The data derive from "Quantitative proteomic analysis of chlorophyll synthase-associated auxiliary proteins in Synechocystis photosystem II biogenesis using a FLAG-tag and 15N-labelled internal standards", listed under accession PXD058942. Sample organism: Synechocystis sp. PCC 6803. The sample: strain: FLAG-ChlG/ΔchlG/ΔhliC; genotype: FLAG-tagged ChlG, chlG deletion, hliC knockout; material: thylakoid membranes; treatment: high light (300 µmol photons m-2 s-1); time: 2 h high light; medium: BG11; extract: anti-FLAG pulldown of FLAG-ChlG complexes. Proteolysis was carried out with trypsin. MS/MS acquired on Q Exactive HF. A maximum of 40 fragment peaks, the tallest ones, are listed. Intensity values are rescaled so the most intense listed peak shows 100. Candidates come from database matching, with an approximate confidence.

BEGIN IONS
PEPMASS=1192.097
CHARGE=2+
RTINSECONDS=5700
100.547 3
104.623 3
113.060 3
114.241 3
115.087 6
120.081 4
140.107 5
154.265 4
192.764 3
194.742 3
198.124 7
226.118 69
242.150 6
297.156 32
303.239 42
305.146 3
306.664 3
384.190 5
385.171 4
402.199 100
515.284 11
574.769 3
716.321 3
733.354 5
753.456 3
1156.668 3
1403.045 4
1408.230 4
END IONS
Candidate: IQYQEALADFDSFLNLLPQAS
Assignment confidence: high
Modified residues: none | Calculated mass: 2382.1743 Da | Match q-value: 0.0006 | Order not shown by the fragments: I1-Q2, Y3-A6, L7-L16, Q19-S21
Ion assignments: 120.081 imm(F), 198.124 int PQ-CO, 226.118 int PQ, 242.150 b2, 297.156 int PQA, 305.146 y3, 384.190 y4-H2O, 385.171 y4-NH3, 402.199 y4, 515.284 y5, 716.321 b6-NH3, 733.354 b6